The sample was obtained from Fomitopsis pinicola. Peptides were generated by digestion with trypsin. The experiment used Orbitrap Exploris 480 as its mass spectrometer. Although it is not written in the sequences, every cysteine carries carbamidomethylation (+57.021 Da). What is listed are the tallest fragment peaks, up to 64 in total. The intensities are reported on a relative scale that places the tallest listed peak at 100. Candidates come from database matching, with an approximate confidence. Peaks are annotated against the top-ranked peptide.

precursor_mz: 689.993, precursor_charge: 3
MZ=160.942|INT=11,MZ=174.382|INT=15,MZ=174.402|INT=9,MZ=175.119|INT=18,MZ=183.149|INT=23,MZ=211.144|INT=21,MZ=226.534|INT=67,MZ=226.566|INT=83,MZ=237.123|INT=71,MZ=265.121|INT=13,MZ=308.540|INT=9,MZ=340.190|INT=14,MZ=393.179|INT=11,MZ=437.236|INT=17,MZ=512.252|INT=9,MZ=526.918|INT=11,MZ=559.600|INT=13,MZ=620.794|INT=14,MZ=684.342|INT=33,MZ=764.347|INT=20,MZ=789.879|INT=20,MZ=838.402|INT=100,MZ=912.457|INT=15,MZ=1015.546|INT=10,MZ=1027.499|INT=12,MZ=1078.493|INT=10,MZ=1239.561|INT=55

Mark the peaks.
y1 +R at 175.119, y4 +EHA at 512.252, y6 +TA at 684.342, y8 +EV at 912.457, y9 +D at 1027.499, y11 +PD at 1239.561, y14++ +PIE at 789.879, y15++ +P at 838.402, b2 +TY at 265.121, b3 +Q at 393.179, a2 at 237.123, internal PI-CO at 183.149, internal PI at 211.144, internal PIE at 340.190

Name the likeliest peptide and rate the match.
1. TYQPPIEPDDEVTAEHAR (99%)

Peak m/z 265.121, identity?
That's b2 at m/z 265.121, in other words the first 2 residues (TY), charge 1+.